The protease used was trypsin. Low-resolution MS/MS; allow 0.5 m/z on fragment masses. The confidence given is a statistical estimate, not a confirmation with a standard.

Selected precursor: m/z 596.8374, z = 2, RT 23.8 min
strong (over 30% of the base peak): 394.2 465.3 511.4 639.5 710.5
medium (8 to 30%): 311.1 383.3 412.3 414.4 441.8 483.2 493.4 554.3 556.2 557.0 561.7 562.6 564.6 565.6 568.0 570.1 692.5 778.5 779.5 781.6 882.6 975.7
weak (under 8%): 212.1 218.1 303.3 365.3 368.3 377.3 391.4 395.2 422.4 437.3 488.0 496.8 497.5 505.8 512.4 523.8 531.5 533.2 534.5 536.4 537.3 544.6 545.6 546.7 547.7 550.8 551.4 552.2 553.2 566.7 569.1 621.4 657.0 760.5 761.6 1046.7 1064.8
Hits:
1. [Gln->pyro-Glu]-QAQTAAKPPVAK	99%
Error: -0.8 ppm | Bonds covered: 8 of 11 | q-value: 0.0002 | Protein match: Gamma-aminobutyric acid receptor subunit alpha-6 (Gabra6, P30191) | Location: 338-349 | Protein's organism: Rattus norvegicus | Order not shown by the fragments: Q1-Q3, P9-V10
Peak annotations:
* 218.1 = y2
* 414.4 = y4
* 511.4 = y5
* 639.5 = y6
* 710.5 = y7
* 781.6 = y8
* 391.4 = y8++
* 882.6 = y9
* 441.8 = y9++
* 311.1 = b3
* 412.3 = b4
* 483.2 = b5
* 554.3 = b6
* 779.5 = b8
* 975.7 = b10
* 1046.7 = b11
* 493.4 = y5-H2O
* 692.5 = y7-H2O
* 1064.8 = y11-NH3
* 394.2 = b4-H2O
* 465.3 = b5-H2O
* 536.4 = b6-H2O
* 512.4 = y5 13C